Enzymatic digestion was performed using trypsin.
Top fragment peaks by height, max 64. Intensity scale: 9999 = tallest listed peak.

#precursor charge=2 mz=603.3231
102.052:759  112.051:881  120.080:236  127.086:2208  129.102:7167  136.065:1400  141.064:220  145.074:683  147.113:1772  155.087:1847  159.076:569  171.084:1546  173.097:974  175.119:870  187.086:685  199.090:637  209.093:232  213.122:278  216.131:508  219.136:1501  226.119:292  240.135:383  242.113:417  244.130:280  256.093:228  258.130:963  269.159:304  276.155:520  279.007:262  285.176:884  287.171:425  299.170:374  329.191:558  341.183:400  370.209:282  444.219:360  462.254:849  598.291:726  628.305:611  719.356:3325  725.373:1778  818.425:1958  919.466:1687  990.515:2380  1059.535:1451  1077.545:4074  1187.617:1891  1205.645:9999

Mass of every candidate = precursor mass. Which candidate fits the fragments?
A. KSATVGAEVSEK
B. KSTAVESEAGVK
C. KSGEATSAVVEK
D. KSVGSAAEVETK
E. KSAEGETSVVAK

Option: A; peptide: KSATVGAEVSEK. How many b and y ions match? 11 for A, 7 for B, 6 for C, 5 for D and 7 for E.

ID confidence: 99%
Marked peaks: y1-18 at 129.102, y1 at 147.113, b2 at 216.131, b3-18 at 269.159, y2 at 276.155, b3 at 287.171, b7-18^2 at 299.170, b4-18 at 370.209, y4 at 462.254, y7 at 719.356, y8 at 818.425, y9 at 919.466, y10 at 990.515, b11 at 1059.535, y11 at 1077.545, prec at 1205.645